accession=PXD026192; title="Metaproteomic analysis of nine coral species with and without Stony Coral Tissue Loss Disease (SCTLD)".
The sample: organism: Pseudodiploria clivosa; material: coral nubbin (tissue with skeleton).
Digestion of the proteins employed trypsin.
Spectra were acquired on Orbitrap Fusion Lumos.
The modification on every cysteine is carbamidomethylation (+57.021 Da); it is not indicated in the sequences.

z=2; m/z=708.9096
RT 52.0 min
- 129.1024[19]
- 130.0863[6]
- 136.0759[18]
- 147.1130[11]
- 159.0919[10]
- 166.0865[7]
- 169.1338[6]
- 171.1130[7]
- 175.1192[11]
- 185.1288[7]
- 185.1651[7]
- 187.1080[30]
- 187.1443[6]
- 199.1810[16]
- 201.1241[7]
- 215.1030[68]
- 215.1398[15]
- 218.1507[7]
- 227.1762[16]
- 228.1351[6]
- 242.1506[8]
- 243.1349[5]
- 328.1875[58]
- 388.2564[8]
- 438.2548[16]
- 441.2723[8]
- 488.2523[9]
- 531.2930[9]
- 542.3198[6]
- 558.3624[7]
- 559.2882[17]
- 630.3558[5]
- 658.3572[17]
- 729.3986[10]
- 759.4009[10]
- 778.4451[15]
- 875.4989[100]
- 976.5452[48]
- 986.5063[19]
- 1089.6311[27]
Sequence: N[Deamidated]VIITPGYGLAVAK
Probability correct: 98%
Modifications: deamidation on N1 | Monoisotopic mass: 1415.8024 Da | Precursor mass error: +1.6 ppm | Matched intensity: 82% | Residues the ladder does not order: N1-V2, G7-Y8, G9-L10, A11-V12
Explained peaks:
- 129.1024[19] (y1-H2O+)
- 130.0863[6] (y1-NH3+)
- 136.0759[18] (imm. Y)
- 147.1130[11] (y1+)
- 159.0919[10] (unknown)
- 166.0865[7] (unknown)
- 169.1338[6] (unknown)
- 171.1130[7] (internal GL)
- 175.1192[11] (unknown)
- 185.1288[7] (internal LA)
- 185.1651[7] (unknown)
- 187.1080[30] (a2+)
- 187.1443[6] (internal IT-CO)
- 199.1810[16] (internal II-CO)
- 201.1241[7] (y2-NH3+)
- 215.1030[68] (b2+)
- 215.1398[15] (internal IT)
- 218.1507[7] (y2+)
- 227.1762[16] (internal II)
- 228.1351[6] (unknown)
- 242.1506[8] (internal GLA)
- 243.1349[5] (unknown)
- 328.1875[58] (b3+)
- 388.2564[8] (y4+)
- 438.2548[16] (y9++)
- 441.2723[8] (b4+)
- 488.2523[9] (internal PGYGL)
- 531.2930[9] (unknown)
- 542.3198[6] (b5+)
- 558.3624[7] (y6+)
- 559.2882[17] (internal PGYGLA)
- 630.3558[5] (unknown)
- 658.3572[17] (unknown)
- 729.3986[10] (unknown)
- 759.4009[10] (unknown)
- 778.4451[15] (y8+)
- 875.4989[100] (y9+)
- 976.5452[48] (y10+)
- 986.5063[19] (unknown)
- 1089.6311[27] (y11+)